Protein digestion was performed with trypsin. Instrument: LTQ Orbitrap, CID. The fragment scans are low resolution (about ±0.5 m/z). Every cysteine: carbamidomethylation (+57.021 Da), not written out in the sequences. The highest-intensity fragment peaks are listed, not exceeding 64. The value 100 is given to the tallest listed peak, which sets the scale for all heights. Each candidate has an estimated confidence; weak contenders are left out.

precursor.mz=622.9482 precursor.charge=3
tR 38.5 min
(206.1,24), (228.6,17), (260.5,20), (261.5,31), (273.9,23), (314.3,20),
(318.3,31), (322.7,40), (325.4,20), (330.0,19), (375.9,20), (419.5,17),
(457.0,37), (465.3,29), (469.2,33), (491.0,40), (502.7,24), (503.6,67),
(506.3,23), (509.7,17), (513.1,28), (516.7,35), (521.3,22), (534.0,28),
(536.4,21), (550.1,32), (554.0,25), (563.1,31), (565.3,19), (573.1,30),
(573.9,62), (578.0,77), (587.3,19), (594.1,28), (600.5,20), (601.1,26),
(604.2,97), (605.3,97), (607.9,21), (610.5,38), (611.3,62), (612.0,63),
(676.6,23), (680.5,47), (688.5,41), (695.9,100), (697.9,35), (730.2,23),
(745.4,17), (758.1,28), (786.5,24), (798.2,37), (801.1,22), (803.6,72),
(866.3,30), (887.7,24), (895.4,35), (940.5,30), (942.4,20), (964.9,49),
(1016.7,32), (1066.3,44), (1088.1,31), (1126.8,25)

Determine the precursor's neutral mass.
By the relation M = (m/z − 1.00728) × 3, M is 1865.823 Da.

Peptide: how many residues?
Its length is 17 residues.

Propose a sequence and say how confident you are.
NNMVEAAAEASEELM[Oxidation]NK
Confidence: confident, 99%
Alternative assignments: none found

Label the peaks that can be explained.
y_8++ (469.2), y_4+ (521.3), y_9++ (534.0), b_12-H2O++ (600.5), y_11++ (605.3), b_7+ or b_14++ (730.2), y_14-H2O++ (745.4), y_7+ (866.3), y_9+ (1066.3)